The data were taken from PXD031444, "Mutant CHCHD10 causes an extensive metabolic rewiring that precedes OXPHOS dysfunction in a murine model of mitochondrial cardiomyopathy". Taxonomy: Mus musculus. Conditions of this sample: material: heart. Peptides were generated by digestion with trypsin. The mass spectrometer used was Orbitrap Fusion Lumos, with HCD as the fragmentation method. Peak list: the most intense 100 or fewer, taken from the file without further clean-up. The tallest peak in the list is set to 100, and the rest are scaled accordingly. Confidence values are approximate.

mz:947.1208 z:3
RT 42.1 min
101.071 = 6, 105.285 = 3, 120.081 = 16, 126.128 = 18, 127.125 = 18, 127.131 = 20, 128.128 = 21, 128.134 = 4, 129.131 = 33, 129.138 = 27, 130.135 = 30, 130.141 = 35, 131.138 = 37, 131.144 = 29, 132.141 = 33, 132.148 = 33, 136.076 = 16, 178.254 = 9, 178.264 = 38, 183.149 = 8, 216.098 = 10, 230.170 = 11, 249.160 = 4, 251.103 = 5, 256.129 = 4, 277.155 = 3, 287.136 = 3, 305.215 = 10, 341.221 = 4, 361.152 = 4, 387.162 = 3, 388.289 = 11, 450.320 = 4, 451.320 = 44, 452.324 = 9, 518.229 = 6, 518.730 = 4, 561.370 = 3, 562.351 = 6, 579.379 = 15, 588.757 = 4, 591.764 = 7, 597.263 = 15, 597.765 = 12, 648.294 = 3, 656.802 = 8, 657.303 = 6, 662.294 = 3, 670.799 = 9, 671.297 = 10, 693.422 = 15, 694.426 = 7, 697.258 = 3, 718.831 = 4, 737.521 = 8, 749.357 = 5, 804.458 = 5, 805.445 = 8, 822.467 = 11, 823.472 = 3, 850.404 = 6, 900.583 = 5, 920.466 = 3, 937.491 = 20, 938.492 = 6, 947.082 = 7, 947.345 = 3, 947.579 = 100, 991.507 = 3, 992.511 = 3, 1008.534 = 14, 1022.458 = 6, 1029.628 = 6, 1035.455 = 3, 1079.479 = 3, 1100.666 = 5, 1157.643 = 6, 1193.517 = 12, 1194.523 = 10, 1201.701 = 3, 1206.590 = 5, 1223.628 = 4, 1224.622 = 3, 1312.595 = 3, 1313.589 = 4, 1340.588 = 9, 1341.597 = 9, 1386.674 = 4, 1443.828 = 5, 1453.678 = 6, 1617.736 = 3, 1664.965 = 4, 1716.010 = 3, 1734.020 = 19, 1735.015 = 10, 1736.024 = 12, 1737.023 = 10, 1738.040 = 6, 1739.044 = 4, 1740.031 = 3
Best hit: TGPIQDHTGDGNFIYSQADENQK[TMTpro]
Conf.: firm
Alternatives: none
Theoretical neutral mass: 2838.3381 Da
Error: +0.9 ppm
Explained intensity: 67%
Backbone bonds with an ion: 15 of 22
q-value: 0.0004
Protein's organism: Mus musculus
Peak identities: 101.071 Q immonium; 120.081 F immonium; 126.128 reporter; 127.125 reporter; 127.131 reporter; 128.128 reporter; 128.134 reporter; 129.131 reporter; 129.138 reporter; 130.135 reporter; 130.141 reporter; 131.138 reporter; 131.144 reporter; 132.141 reporter; 132.148 reporter; 136.076 Y immonium; 216.098 int(SQ); 249.160 int(IY-CO); 251.103 int(YS); 256.129 b3; 277.155 int(IY); 287.136 int(SQA); 305.215 cleaved tag; 451.320 y1; 452.324 y1+i; 561.370 y2-H2O; 562.351 y2-NH3; 579.379 y2; 588.757 b12-NH3²⁺; 597.263 b12²⁺; 597.765 b12²⁺+i; 662.294 b13-NH3²⁺; 670.799 b13²⁺; 671.297 b13²⁺+i; 693.422 y3; 694.426 y3+i; 718.831 b14-NH3²⁺; 749.357 b7; 804.458 y4-H2O; 805.445 y4-NH3; 822.467 y4; 823.472 y4+i; 850.404 b8; 920.466 y5-NH3; 937.491 y5; 938.492 y5+i; 991.507 y6-NH3; 992.511 y6-NH3+i; 1008.534 y6; 1022.458 b10; 1079.479 b11; 1193.517 b12; 1194.523 b12+i; 1206.590 y8-NH3; 1223.628 y8; 1224.622 y8+i; 1312.595 a13; 1313.589 a13+i; 1340.588 b13; 1341.597 b13+i; 1386.674 y9; 1453.678 b14